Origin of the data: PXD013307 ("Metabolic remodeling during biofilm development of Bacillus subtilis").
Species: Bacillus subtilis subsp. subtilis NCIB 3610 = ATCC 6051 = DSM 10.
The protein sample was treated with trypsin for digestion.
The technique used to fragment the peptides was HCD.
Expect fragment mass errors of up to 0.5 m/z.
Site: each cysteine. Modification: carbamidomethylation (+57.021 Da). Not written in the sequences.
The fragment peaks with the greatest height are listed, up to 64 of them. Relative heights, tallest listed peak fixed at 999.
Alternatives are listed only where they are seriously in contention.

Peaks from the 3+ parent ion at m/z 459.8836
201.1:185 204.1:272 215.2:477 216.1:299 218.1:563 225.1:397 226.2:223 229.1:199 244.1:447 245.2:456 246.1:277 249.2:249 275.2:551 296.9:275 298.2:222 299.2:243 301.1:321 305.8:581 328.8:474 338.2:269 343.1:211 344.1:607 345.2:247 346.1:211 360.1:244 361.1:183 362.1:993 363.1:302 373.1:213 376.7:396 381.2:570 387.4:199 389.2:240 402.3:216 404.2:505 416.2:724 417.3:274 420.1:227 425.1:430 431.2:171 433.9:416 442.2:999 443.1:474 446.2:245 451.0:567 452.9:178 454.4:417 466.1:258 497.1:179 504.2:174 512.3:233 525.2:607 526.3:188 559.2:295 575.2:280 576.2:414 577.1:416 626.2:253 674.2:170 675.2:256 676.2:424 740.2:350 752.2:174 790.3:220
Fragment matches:
- y2 +AK, 218.1
- y3 +Y, 381.2
- y4 +M, 512.3
- y6 +NN, 740.2
- y9 2+ +HYL, 577.1
- b2 +SH, 225.1
- b3 +H, 362.1
- b4 +Y, 525.2
- b6 2+ +LN, 376.7
- b7 2+ +N, 433.9
- y2-NH3, 201.1
- b3-H2O, 344.1
- b3 M+1, 363.1
- b4 M+1, 526.3
Rank 1: SHHYLNNMYAK 99%
Calculated mass: 1376.6296 Da
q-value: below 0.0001
From protein: Aminodeoxychorismate lyase (pabC, P28821)
Protein positions: 147-157
Observed mass: 1376.629 Da
Residues whose order the peaks leave open: S1-H2, A10-K11